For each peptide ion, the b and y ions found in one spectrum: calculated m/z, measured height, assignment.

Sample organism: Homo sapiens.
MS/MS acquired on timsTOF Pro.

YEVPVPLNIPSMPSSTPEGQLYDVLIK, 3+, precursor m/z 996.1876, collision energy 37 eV
	{293.113, 0.479} "b2"
	{373.281, 0.193} "y3"
	{392.182, 0.859} "b3"
	{489.234, 0.487} "b4"
	{587.376, 0.234} "y5"
	{588.303, 0.781} "b5"
	{589.327, 0.037} "y10^2"
	{637.853, 0.647} "y11^2"
	{688.377, 0.413} "y12^2"
	{731.893, 0.379} "y13^2"
	{750.440, 0.572} "y6"
	{798.440, 0.465} "b7"
	{823.935, 0.543} "y15^2"
	{863.524, 0.595} "y7"
	{889.456, 0.175} "y16^2"
	{912.483, 0.309} "b8"
	{932.972, 0.338} "y17^2"
	{981.498, 0.539} "y18^2"
	{1025.567, 1.000} "b9"
	{1038.040, 0.435} "y19^2"
	{1048.604, 0.387} "y9"
	{1200.130, 0.628} "y22^2"
	{1274.699, 0.164} "y11"
	{1340.692, 0.167} "b12"
	{1347.725, 0.521} "y25^2"
	{1375.747, 0.178} "y12"
	{1646.864, 0.260} "y15"

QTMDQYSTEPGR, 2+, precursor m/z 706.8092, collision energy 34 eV
	{232.140, 0.684} "y2"
	{329.193, 0.500} "y3"
	{458.236, 0.386} "y4"
	{476.181, 0.823} "b4"
	{559.283, 0.867} "y5"
	{604.240, 0.430} "b5"
	{646.315, 0.810} "y6"
	{767.303, 0.544} "b6"
	{809.379, 0.829} "y7"
	{854.335, 0.342} "b7"
	{937.437, 0.734} "y8"
	{1052.464, 0.614} "y9"
	{1084.425, 1.000} "b9"
	{1183.505, 0.835} "y10"
	{1284.552, 0.386} "y11"

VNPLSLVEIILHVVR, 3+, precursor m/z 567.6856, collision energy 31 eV
	{274.187, 0.560} "y2"
	{424.255, 0.500} "b4"
	{510.315, 0.754} "y4"
	{595.885, 0.373} "y10^2"
	{623.399, 0.627} "y5"
	{639.401, 0.530} "y11^2"
	{723.440, 1.000} "b7"
	{736.483, 0.522} "y6"
	{744.469, 0.948} "y13^2"
	{849.567, 0.612} "y7"
	{978.609, 0.560} "y8"
	{1077.678, 0.731} "y9"
	{1190.762, 0.582} "y10"

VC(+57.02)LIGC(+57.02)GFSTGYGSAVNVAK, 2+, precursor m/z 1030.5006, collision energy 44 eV
	{218.150, 0.117} "y2"
	{260.106, 0.168} "b2"
	{317.218, 0.308} "y3"
	{373.190, 1.000} "b3"
	{431.261, 0.127} "y4"
	{486.274, 0.230} "b4"
	{530.330, 0.208} "y5"
	{543.296, 0.169} "b5"
	{601.367, 0.149} "y6"
	{688.399, 0.085} "y7"
	{703.327, 0.197} "b6"
	{745.420, 0.428} "y8"
	{760.348, 0.217} "b7"
	{907.416, 0.207} "b8"
	{908.484, 0.229} "y9"
	{965.505, 0.172} "y10"
	{994.448, 0.088} "b9"
	{1066.553, 0.253} "y11"
	{1095.496, 0.117} "b10"
	{1152.518, 0.026} "b11"
	{1153.585, 0.266} "y12"
	{1300.653, 0.036} "y13"
	{1315.581, 0.084} "b12"
	{1357.675, 0.250} "y14"
	{1372.602, 0.075} "b13"
	{1459.634, 0.013} "b14"
	{1517.705, 0.120} "y15"
	{1530.672, 0.103} "b15"
	{1574.727, 0.169} "y16"
	{1629.740, 0.071} "b16"
	{1687.811, 0.039} "y17"

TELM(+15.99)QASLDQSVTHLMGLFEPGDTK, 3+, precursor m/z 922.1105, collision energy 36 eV
	{420.209, 0.887} "y4"
	{690.313, 0.434} "b6"
	{793.373, 0.610} "y7"
	{901.427, 0.365} "b16^2"
	{937.951, 0.660} "y17^2"
	{963.478, 0.478} "y9"
	{1038.009, 0.560} "y19^2"
	{1060.014, 1.000} "b19^2"
	{1073.528, 0.428} "y20^2"
	{1137.557, 0.465} "y21^2"
	{1201.572, 0.522} "b22^2"
	{1207.603, 0.170} "y11"